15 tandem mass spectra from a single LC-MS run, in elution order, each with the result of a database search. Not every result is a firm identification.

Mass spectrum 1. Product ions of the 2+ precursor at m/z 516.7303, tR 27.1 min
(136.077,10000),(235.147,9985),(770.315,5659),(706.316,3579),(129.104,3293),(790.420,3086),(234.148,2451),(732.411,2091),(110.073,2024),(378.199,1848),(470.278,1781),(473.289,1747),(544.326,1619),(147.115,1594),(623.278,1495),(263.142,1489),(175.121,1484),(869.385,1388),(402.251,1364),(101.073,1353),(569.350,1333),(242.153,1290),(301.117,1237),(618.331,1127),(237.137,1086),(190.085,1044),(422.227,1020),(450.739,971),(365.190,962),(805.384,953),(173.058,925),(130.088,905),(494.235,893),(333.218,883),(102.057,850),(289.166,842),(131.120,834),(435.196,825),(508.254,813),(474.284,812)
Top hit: YVM[+15.9949]EEMSK (prob. 99%)
PTMs: oxidation on M3 | Explained intensity: 59% | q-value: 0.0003
Peak assignments:
mz,ion
147.12,y1
234.15,y2
365.19,y3
494.24,y4
623.28,y5
770.32,y6
869.39,y7
435.20,y7^2+
263.14,b2
129.10,y1-18
130.09,y1-17
706.32,y6-64
805.38,y7-64
235.15,a2
102.06,imm(E)
136.08,imm(Y)

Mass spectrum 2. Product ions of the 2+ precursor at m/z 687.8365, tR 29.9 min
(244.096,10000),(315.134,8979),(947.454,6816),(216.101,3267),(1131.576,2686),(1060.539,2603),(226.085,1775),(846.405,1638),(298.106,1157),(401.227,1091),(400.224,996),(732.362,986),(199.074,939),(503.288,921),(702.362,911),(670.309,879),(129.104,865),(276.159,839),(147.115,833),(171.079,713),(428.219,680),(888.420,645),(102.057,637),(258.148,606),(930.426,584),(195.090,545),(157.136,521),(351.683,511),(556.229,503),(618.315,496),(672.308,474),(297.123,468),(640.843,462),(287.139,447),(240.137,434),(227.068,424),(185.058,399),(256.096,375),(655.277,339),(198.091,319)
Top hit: NEAITNNDNIEK (prob. 99%)
PTMs: none | Explained intensity: 83% | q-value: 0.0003 | From protein: Transcription termination/antitermination protein NusG (nusG, A0A9Q3XSH6)
Peak assignments:
mz,ion
147.12,y1
276.16,y2
503.29,y4
618.32,y5
732.36,y6
846.41,y7
947.45,y8
1060.54,y9
1131.58,y10
244.10,b2
315.13,b3
428.22,b4
129.10,y1-18
258.15,y2-18
930.43,y8-17
226.09,b2-18
227.07,b2-17
297.12,b3-18
298.11,b3-17
216.10,a2
287.14,a3
400.22,a4
102.06,imm(E)

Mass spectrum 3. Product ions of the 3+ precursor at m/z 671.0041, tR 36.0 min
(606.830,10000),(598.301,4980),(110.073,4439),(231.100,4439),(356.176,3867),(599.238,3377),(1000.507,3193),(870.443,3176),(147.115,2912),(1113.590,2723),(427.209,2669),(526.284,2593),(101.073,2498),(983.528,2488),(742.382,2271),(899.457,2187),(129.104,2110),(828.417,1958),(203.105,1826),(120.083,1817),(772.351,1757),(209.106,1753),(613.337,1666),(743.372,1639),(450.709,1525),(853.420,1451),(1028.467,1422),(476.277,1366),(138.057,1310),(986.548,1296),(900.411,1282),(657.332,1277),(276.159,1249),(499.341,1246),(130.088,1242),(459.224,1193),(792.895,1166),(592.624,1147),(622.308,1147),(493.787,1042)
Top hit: FAHAVMDQQLQEHTVEK (prob. 99%)
PTMs: none | Explained intensity: 58% | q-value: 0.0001
Peak assignments:
mz,ion
147.12,y1
276.16,y2
476.28,y4
613.34,y5
742.38,y6
870.44,y7
983.53,y8
792.90,y13^2+
828.42,y14^2+
598.30,y15^3+
356.18,b3
427.21,b4
526.28,b5
772.35,b7
900.41,b8
450.71,b8^2+
1028.47,b9
129.10,y1-18
130.09,y1-17
853.42,y7-17
209.11,internal AH
101.07,imm(Q)
110.07,imm(H)
120.08,imm(F)

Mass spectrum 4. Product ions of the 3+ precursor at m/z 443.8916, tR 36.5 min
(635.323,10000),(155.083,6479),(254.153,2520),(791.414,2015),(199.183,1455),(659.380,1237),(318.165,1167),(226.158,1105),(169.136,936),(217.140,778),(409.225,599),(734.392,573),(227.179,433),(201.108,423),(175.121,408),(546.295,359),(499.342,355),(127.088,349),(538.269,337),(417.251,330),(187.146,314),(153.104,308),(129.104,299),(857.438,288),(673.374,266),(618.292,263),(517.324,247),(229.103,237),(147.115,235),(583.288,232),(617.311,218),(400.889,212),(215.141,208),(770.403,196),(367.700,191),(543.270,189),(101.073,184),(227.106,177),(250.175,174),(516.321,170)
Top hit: IMPMSPNHFQK (prob. 90%)
PTMs: none | Explained intensity: 5% | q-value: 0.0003
Peak assignments:
mz,ion
147.12,y1
770.40,y6
857.44,y7
543.27,y9^2+
217.14,a2

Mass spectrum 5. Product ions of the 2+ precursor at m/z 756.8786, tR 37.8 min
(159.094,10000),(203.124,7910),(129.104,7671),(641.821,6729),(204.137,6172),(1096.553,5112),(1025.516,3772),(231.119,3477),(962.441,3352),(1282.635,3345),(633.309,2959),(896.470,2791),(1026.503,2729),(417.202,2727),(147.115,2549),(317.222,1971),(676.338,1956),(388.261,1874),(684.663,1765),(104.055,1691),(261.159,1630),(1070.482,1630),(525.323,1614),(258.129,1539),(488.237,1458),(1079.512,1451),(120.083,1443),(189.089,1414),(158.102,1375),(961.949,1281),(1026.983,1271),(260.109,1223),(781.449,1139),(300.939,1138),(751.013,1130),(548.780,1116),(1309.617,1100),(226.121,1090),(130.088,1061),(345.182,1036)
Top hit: MVWAEDQQHAIGK (prob. 99%)
PTMs: none | Explained intensity: 75% | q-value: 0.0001 | From protein: Dihydrofolate reductase (KII88_07725, A0AB35G159)
Peak assignments:
mz,ion
147.12,y1
204.14,y2
317.22,y3
388.26,y4
525.32,y5
781.45,y7
896.47,y8
1025.52,y9
1096.55,y10
548.78,y10^2+
1282.64,y11
641.82,y11^2+
231.12,b2
417.20,b3
488.24,b4
1309.62,b11
129.10,y1-18
130.09,y1-17
633.31,y11-17^2+
203.12,a2
258.13,internal WA
104.06,imm(M)
159.09,imm(W)

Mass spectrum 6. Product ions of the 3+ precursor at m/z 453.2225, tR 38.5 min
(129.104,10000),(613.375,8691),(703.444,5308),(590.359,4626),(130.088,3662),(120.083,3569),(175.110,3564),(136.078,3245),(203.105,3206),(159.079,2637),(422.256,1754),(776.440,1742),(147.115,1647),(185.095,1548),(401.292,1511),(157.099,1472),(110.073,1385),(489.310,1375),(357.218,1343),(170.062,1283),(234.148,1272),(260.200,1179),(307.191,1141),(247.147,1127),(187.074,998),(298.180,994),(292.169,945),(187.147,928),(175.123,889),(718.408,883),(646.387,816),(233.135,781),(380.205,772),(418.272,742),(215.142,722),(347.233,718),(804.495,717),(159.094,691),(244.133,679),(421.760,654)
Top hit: YFM[+15.9949]NQHLFNK (prob. 60%) or something unlisted (prob. 40%)
Peak assignments:
mz,ion
147.12,y1
130.09,y1-17
244.13,y2-17
110.07,imm(H)
120.08,imm(F)
136.08,imm(Y)

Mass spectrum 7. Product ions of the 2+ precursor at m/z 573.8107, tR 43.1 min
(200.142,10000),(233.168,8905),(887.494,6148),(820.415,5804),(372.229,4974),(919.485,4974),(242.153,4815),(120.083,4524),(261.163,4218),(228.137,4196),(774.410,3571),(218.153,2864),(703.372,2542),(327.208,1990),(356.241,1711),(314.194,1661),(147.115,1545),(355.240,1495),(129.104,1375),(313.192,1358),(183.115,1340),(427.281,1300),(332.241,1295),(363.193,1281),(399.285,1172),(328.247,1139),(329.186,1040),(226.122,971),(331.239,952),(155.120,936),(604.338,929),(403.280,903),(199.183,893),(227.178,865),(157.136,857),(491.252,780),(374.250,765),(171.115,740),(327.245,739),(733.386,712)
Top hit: NLVSELQSEK (prob. 50%) or NLVSEIQSEK (prob. 50%)
The I/L forms fit the peaks equally well.
Peak assignments, taking the likeliest candidate:
mz,ion
147.12,y1
363.19,y3
491.25,y4
604.34,y5
733.39,y6
820.42,y7
919.49,y8
228.14,b2
327.21,b3
129.10,y1-18
200.14,a2
329.19,internal LQS

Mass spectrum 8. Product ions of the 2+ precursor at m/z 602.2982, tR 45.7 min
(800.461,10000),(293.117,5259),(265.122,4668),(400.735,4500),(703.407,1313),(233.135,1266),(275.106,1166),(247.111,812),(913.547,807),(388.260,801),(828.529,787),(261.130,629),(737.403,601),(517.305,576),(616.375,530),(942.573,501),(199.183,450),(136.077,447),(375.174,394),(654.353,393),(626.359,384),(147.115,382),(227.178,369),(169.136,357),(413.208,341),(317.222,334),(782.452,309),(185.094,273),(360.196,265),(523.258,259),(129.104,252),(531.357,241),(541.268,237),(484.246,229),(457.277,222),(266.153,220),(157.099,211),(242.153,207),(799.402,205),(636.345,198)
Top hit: WAFHNELMR (prob. 60%) or something unlisted (prob. 40%)
Peak assignments:
mz,ion
799.40,y6

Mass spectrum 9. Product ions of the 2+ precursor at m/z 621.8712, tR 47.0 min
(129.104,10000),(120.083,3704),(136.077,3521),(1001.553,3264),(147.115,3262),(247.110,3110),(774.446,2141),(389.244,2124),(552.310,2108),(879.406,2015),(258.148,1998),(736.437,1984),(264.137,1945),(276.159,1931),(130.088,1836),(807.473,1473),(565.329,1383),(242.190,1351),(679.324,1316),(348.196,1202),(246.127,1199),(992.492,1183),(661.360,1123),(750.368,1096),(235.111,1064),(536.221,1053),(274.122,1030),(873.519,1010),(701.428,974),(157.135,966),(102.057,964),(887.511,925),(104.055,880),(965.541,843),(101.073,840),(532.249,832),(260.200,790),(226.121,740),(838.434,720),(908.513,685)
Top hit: LKNWLQAELK (prob. 99%)
PTMs: none | Explained intensity: 40% | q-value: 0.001 | From protein: Ribosome biogenesis GTPase YqeH (yqeH, A0AB35FXV2)
Peak assignments:
mz,ion
147.12,y1
260.20,y2
389.24,y3
701.43,y6
887.51,y7
1001.55,y8
565.33,y9^2+
242.19,b2
129.10,y1-18
130.09,y1-17
965.54,b8-18
101.07,imm(Q)
102.06,imm(E)

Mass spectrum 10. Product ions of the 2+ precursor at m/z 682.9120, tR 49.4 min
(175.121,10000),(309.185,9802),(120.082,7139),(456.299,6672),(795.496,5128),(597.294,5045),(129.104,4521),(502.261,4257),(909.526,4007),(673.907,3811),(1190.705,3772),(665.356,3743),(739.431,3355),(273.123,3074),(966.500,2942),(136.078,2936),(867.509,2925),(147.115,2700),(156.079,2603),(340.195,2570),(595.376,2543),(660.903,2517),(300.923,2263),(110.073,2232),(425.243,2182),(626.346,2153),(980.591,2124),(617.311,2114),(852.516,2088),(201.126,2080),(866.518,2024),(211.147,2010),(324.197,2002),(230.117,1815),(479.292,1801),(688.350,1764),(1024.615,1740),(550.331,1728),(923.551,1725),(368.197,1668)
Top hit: [-17.0265]-QIVTQSLRPLAR (prob. 90%)
PTMs: cyclisation to pyroglutamate on the N-terminus | Explained intensity: 32% | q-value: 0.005
Peak assignments:
mz,ion
175.12,y1
456.30,y4
324.20,b3
425.24,b4
909.53,b8
1190.71,b11
595.38,y5-17
795.50,y7-17
923.55,y8-17
673.91,precursor-18^2+

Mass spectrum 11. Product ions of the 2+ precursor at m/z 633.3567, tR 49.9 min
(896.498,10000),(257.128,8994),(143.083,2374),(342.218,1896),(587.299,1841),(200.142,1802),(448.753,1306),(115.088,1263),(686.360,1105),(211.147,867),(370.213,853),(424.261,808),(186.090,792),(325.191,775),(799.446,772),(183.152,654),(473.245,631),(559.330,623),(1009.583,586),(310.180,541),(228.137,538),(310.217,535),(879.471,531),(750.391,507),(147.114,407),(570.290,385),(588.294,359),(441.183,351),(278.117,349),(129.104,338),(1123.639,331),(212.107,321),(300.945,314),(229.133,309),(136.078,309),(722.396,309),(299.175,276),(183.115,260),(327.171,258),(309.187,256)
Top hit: AANLPLVNYYK (prob. 99%)
PTMs: none | Explained intensity: 89% | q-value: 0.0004
Peak assignments:
mz,ion
147.11,y1
310.18,y2
473.25,y3
686.36,y5
799.45,y6
896.50,y7
448.75,y7^2+
1009.58,y8
143.08,b2
257.13,b3
370.21,b4
129.10,y1-18
879.47,y7-17
115.09,a2
229.13,a3
342.22,a4
183.15,internal LP-28
186.09,internal AN
200.14,internal NL-28
211.15,internal LP
228.14,internal NL
278.12,internal NY
299.18,internal ANL
310.22,internal PLV
325.19,internal NLP
424.26,internal PLVN
441.18,internal NYY
750.39,internal PLVNYY
136.08,imm(Y)

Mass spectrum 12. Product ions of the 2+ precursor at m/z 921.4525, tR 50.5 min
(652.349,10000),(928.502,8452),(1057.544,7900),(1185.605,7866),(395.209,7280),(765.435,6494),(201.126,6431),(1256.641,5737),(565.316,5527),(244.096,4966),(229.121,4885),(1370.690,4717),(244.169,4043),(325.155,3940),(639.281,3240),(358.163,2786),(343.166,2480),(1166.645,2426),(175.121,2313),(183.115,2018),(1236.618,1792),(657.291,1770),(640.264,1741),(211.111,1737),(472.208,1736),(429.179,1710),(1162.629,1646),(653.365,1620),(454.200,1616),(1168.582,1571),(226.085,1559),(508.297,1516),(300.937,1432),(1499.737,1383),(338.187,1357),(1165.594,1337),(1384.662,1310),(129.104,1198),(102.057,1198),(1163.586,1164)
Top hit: EVNENAQEYLSGLGYR (prob. 99%)
PTMs: none | Explained intensity: 83% | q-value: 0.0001
Peak assignments:
mz,ion
175.12,y1
338.19,y2
395.21,y3
508.30,y4
565.32,y5
652.35,y6
765.44,y7
928.50,y8
1057.54,y9
1185.61,y10
1256.64,y11
1370.69,y12
1499.74,y13
229.12,b2
343.17,b3
472.21,b4
657.29,b6
1168.58,y10-17
211.11,b2-18
325.16,b3-18
454.20,b4-18
639.28,b6-18
640.26,b6-17
102.06,a1
201.13,a2
226.09,internal NE-18
244.10,internal NE
429.18,internal NENA

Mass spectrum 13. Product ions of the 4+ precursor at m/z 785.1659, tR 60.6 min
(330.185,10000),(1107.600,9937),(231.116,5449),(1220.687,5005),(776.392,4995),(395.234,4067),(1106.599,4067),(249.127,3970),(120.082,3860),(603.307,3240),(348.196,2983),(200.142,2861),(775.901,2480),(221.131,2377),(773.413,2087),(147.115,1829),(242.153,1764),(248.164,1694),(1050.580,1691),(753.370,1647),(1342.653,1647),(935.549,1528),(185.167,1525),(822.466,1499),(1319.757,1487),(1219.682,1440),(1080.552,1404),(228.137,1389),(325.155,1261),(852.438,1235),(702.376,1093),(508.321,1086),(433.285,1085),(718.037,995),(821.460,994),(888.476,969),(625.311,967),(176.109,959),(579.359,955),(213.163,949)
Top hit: LQSFPSNIIAGIHHFEPSEFIAVPETEK (prob. 60%) or something unlisted (prob. 40%)
Peak assignments:
mz,ion
147.12,y1
603.31,y5
702.38,y6
773.41,y7
242.15,b2
120.08,imm(F)
Likely co-fragmented peptide: FTVLGDLNQAIFTK/2 at m/z 783.94, with y2 248.16, b2 249.13, b3 348.20, y3 395.23, y4 508.32, y5 579.36, y7 821.46, y10 1106.60, y11 1219.68

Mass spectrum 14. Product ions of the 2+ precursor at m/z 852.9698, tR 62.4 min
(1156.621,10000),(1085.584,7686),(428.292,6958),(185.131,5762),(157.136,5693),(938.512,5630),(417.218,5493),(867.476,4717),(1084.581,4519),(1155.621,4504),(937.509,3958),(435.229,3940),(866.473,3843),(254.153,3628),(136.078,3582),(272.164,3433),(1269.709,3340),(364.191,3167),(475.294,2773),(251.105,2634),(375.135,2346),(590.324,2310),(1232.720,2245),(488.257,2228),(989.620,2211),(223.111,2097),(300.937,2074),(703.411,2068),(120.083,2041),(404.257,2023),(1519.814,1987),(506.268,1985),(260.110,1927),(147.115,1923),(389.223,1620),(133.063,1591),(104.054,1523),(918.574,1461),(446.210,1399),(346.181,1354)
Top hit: MQNVGWAYTLIPAIK (prob. 90%)
PTMs: none | Explained intensity: 16% | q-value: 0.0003
Peak assignments:
mz,ion
147.12,y1
428.29,y4
918.57,y8
989.62,y9
1232.72,y11
260.11,b2
104.05,imm(M)
136.08,imm(Y)

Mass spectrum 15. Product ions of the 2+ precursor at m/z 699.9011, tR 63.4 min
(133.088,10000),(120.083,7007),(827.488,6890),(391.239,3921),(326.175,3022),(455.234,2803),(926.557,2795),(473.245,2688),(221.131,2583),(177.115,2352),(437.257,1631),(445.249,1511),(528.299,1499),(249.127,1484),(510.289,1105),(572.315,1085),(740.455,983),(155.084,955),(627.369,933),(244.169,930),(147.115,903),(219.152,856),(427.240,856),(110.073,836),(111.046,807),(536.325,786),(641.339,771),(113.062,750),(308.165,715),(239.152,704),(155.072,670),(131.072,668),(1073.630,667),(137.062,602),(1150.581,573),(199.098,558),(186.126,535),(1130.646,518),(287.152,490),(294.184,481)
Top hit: [-17.0265]-QITFVSLVHPFK (prob. 99%)
PTMs: cyclisation to pyroglutamate on the N-terminus | Explained intensity: 66% | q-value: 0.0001
Peak assignments:
mz,ion
147.12,y1
294.18,y2
391.24,y3
528.30,y4
627.37,y5
740.46,y6
827.49,y7
926.56,y8
1073.63,y9
326.18,b3
473.25,b4
572.32,b5
510.29,y4-18
308.17,b3-18
455.23,b4-18
641.34,b6-18
445.25,a4
221.13,internal TF-28
249.13,internal TF
437.26,internal SLVH
110.07,imm(H)
120.08,imm(F)

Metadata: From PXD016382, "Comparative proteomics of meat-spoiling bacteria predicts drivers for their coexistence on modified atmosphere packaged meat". The sample: material: bacterial cells; medium: meat simulation medium; time: exponential growth phase. The protease here was trypsin. Instrument: Q Exactive HF-X; fragmentation: HCD.